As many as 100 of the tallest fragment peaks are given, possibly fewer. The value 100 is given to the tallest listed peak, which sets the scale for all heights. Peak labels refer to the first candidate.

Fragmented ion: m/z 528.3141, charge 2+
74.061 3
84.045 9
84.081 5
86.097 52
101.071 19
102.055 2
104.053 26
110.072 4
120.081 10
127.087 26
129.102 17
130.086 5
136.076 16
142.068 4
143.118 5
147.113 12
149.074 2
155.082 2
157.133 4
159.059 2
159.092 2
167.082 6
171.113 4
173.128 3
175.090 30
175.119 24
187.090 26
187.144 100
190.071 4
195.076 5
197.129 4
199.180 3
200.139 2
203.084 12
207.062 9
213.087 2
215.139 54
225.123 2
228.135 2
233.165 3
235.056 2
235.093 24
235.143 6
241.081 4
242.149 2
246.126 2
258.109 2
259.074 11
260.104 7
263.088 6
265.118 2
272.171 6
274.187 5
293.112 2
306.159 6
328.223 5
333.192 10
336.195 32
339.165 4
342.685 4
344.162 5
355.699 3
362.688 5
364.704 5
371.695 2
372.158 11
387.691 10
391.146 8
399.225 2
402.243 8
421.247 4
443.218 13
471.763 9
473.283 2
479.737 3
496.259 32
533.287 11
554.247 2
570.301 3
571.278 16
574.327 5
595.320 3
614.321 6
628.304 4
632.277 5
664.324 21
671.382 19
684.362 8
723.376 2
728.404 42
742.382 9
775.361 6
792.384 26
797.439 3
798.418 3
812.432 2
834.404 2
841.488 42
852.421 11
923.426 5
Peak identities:
| m/z | ion |
|---|---|
| 175.119 | y1 |
| 402.243 | y3 |
| 473.283 | y4 |
| 574.327 | y5 |
| 671.382 | y6 |
| 336.195 | y6 2+ |
| 728.404 | y7 |
| 364.704 | y7 2+ |
| 841.488 | y8 |
| 421.247 | y8 2+ |
| 215.139 | b2 |
| 328.223 | b3 |
| 355.699 | y7-H2O 2+ |
| 197.129 | b2-H2O |
| 74.061 | a1 |
| 187.144 | a2 |
| 86.097 | imm L/I |
Potential peptides:
* TILGPTANIR (0.99)
Modified residues: none
Theoretical neutral mass: 1054.6135 Da
Bonds covered: 7 of 9
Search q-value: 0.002
Protein match: Mitochondrial-processing peptidase subunit beta (PSYICH_LOCUS8300, A0A9P0CSJ0)
Position in protein: 199-208
Organism: Psylliodes chrysocephalus
Neutral mass: 1054.614 Da
Residues the ladder does not order: T1-I2, N8-I9

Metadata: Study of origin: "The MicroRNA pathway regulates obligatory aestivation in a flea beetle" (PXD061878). Organism(s): Psylliodes chrysocephalus. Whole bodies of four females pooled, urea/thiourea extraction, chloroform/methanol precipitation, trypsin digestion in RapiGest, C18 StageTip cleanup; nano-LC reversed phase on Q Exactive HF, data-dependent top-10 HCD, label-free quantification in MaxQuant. The sample: material: whole body, adult females (pool of 4). The proteins underwent trypsin digestion. MS2 fragmentation method: HCD.